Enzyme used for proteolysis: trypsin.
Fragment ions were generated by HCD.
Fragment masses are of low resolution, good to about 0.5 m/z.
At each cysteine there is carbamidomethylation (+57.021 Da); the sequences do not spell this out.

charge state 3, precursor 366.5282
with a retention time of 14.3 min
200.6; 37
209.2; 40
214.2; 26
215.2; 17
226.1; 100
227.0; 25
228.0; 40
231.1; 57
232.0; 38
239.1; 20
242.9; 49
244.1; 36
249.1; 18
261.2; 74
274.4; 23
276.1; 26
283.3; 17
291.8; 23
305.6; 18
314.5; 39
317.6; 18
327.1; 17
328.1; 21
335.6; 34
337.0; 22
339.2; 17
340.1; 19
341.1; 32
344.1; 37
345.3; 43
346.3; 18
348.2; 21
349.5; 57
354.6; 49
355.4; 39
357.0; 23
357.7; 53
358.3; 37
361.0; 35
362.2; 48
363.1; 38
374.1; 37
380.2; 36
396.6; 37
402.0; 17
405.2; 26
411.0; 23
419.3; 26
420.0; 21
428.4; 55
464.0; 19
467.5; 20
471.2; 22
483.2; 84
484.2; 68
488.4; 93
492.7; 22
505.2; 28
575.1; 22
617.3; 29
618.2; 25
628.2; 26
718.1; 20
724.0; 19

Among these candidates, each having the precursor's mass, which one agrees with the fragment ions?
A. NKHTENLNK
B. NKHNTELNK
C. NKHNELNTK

The answer is NKHTENLNK, option A. The b and y ion matches total 13 for A, 10 for B and 6 for C.

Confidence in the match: 99%
Fragment ions: 261.2 y2, 305.6 b5++, 374.1 y3, 380.2 b3, 419.3 b7++ or y7-H2O++, 428.4 y7++, 488.4 y4, 617.3 y5